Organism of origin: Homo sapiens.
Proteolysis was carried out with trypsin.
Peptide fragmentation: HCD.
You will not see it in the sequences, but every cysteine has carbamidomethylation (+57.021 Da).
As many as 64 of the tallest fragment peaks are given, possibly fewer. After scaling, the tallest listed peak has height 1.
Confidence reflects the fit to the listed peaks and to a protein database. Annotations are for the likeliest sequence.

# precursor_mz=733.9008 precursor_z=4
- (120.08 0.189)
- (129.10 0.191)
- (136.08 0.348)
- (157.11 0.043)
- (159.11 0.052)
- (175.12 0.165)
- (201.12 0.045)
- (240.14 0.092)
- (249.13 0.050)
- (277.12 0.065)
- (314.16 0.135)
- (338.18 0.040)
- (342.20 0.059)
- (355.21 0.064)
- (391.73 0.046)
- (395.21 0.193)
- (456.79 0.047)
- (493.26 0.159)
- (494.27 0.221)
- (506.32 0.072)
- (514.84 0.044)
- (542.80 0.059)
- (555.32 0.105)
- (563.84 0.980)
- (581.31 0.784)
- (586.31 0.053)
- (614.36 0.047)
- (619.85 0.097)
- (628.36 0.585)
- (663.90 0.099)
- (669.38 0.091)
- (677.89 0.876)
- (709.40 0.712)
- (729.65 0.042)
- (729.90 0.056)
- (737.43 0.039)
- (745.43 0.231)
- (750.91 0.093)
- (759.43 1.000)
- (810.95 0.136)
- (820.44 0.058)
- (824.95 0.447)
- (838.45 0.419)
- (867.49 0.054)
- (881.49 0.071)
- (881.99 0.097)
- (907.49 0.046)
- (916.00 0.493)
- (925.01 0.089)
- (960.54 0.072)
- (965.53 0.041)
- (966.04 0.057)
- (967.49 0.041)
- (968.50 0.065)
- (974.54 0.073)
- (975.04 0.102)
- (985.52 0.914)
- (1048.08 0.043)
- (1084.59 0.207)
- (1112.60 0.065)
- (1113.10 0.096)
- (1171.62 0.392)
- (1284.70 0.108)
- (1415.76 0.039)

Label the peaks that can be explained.
759.43 -> b12²⁺ | 563.84 -> b9²⁺ | 985.52 -> y8 | 677.89 -> b11²⁺ | 581.31 -> y5 | 709.40 -> y6 | 628.36 -> b10²⁺ | 916.00 -> b15-H2O²⁺ | 824.95 -> b13²⁺ | 838.45 -> y7 | 1171.62 -> y10 | 136.08 -> immonium Y | 494.27 -> y4 | 1084.59 -> y9 | 395.21 -> y3 | 120.08 -> immonium F | 175.12 -> y1 | 493.26 -> y8²⁺ | 1284.70 -> y11 | 555.32 -> b9-NH3²⁺ | 975.04 -> b16²⁺ 13C | 619.85 -> b10-NH3²⁺ | 881.99 -> b14²⁺ 13C | 1113.10 -> b18²⁺ 13C | 750.91 -> b12-NH3²⁺ | 669.38 -> b11-NH3²⁺ | 925.01 -> b15²⁺ | 974.54 -> b16²⁺ | 506.32 -> b8²⁺ | 881.49 -> b14²⁺ | 968.50 -> y8-NH3 | 277.12 -> int(FE) | 1112.60 -> b18²⁺ | 355.21 -> y6²⁺ | 542.80 -> y9²⁺ | 342.20 -> b5-NH3²⁺ | 820.44 -> y7-H2O | 966.04 -> b16-H2O²⁺ 13C | 729.90 -> p-NH3⁴⁺ 13C | 586.31 -> y10²⁺ | 249.13 -> int(FE-CO) | 456.79 -> b7²⁺ | 391.73 -> b6-NH3²⁺ | 201.12 -> int(LS) | 157.11 -> y1-H2O | 1048.08 -> b17²⁺ | 729.65 -> p-NH3⁴⁺ | 965.53 -> b16-H2O²⁺ | 338.18 -> y2

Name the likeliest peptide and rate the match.
#1 RHRLHVIVDEVYMLSVFEKSVGYR (0.99)

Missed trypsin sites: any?
3 altogether: after R1, R3 and K19.

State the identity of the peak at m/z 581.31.
What appears at m/z 581.31 is y5, namely the last 5 residues (SVGYR), charge 1+.

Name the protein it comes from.
1-aminocyclopropane-1-carboxylate synthase-like protein 1 (ACCS, Q96QU6), residues 278 to 301.

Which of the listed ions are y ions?
y1, y2, y3, y4, y5, y6, y7, y8, y9, y10 and y11.